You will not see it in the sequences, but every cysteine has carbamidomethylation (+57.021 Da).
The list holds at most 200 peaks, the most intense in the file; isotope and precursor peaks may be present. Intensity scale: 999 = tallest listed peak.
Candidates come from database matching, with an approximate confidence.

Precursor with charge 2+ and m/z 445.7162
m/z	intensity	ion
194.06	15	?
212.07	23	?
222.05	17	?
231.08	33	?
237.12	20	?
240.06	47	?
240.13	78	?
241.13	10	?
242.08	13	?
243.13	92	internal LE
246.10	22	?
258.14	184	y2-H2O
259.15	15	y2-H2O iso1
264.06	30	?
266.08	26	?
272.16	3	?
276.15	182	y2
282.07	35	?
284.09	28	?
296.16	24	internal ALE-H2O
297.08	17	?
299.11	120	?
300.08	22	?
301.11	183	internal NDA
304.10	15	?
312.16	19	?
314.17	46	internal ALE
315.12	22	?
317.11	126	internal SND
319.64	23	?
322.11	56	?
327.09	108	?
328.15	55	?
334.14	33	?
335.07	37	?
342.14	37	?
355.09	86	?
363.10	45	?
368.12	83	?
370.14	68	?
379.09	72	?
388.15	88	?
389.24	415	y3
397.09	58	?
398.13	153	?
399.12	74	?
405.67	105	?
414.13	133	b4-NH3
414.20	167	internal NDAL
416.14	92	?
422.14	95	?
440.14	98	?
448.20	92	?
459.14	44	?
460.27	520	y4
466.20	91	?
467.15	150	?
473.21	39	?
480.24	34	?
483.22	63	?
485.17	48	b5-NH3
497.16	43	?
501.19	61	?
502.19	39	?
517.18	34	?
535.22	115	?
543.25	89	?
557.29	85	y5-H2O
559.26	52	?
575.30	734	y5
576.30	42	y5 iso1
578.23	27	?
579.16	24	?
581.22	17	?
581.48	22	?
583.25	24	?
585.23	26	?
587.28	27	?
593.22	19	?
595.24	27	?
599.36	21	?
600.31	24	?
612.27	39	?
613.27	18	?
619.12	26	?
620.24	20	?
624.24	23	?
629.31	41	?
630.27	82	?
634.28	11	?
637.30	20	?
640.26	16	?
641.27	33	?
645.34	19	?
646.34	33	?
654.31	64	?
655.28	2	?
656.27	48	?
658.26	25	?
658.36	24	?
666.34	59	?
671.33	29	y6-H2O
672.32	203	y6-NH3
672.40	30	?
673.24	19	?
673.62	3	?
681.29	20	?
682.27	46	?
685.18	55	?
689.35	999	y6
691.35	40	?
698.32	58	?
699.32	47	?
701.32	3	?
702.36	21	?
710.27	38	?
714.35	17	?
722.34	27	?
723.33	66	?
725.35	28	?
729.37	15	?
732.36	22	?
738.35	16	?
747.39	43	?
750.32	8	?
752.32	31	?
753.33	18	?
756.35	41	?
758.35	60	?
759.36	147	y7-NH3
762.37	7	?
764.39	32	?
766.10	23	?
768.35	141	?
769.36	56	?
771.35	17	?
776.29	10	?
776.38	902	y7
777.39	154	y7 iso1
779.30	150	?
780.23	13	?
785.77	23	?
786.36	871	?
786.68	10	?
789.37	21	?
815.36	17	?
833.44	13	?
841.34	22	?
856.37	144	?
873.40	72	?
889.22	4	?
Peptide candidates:
* NSNDALEK 99%
Modified residues: none; Molecular formula: C35H59N11O16; Theoretical neutral mass: 889.4141 Da; Precursor mass error: +4.2 ppm; Bond coverage: 6 of 7; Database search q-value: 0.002; Protein match: Chemotaxis protein MotB (SAMN05444388_10823, A0A1M6PAU9); Position in protein: 101-108; Taxon: Flavobacterium johnsoniae; Precursor neutral mass: 889.418 Da

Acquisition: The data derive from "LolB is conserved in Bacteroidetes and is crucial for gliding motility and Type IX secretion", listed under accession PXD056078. The sample is from Flavobacterium johnsoniae. Enzyme: trypsin. Measured on timsTOF Pro.